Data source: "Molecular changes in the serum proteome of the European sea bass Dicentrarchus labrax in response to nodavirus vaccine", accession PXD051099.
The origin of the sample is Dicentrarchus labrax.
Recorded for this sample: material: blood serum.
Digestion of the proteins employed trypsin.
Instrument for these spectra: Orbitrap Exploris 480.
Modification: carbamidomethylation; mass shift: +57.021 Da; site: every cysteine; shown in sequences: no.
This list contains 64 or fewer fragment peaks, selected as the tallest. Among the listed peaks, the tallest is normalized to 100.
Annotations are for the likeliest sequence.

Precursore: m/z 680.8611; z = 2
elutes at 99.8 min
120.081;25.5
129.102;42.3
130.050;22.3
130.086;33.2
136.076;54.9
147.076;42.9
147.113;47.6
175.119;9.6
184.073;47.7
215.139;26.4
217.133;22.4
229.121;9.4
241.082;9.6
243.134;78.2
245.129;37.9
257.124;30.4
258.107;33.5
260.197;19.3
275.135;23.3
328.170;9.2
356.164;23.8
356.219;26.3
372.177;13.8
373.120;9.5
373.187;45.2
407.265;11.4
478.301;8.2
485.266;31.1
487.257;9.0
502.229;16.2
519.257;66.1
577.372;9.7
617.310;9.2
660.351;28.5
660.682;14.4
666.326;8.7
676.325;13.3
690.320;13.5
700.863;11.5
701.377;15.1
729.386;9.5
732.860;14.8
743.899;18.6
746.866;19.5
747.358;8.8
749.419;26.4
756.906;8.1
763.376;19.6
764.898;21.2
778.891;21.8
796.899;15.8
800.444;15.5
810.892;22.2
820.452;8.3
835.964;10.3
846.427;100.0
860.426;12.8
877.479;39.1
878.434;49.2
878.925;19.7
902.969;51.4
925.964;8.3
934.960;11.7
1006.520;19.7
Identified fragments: 147.076 (y1 +Q); 275.135 (y2 +Q); 519.257 (y4 +PF); 666.326 (y5 +F); 763.376 (y6 +P); 243.134 (b2 +LE); 356.219 (b3 +I); 485.266 (b4 +E); 130.050 (y1-NH3); 257.124 (y2-H2O); 258.107 (y2-NH3); 502.229 (y4-NH3); 215.139 (a2); 372.177 (int(EIE)); 373.187 (int(PFQ)); 487.257 (int(ELPF)); 617.310 (int(PFPFQ)); 120.081 (imm F)
Candidate peptides:
1. LEIELPFPFQQ [0.99]
Calculated mass: 1359.7075 Da
Share of listed intensity explained: 34%
Backbone bonds with an ion: 8 of 10
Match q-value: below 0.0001
Protein match: Vitellogenin domain-containing protein (apobb.1, A0A8C4GX89)
Order taken from the database: L1-E2, P8-F9